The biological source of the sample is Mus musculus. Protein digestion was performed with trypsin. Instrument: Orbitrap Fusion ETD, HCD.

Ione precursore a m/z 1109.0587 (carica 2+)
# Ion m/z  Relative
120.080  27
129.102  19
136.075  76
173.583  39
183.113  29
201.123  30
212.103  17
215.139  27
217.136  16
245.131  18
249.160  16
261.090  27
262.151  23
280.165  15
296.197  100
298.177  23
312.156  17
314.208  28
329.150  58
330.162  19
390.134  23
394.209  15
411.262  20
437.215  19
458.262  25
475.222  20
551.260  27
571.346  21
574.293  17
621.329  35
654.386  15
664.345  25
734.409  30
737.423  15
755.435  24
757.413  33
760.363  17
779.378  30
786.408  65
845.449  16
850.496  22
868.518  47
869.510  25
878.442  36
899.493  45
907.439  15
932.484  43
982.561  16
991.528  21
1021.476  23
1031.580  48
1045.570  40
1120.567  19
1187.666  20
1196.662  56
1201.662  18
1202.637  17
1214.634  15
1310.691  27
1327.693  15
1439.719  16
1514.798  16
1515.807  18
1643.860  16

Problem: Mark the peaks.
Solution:
ion	m/z
y2	329.150
y6	786.408
y7	899.493
y10	1196.662
y11	1310.691
y13	1514.798
y14	1643.860
b2	201.123
b3	314.208
b5	574.293
b7	760.363
b8	907.439
b9	1021.476
y15-NH3²⁺	878.442
b2-H2O	183.113
b3-H2O	296.197
PTV-H2O internal	280.165
PTV internal	298.177
MEE internal	390.134
PTVI internal	411.262
IKDT internal	458.262
TLME internal	475.222
PTVIKD internal	654.386
Imm-F	120.080
Imm-Y	136.075
y13 isotope	1515.807

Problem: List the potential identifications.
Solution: VTLMEEGFNPTVIKDTLYF - 0.99

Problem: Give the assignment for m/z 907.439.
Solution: mz=907.439; ion=b8; description=the first 8 residues (VTLMEEGF), charge 1+

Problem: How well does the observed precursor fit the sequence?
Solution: m/z (calc) = 1109.0610; error = -2.1 ppm.

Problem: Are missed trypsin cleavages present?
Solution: The sequence shows 1: after K14.

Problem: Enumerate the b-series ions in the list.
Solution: b2, b3, b5, b7, b8 and b9.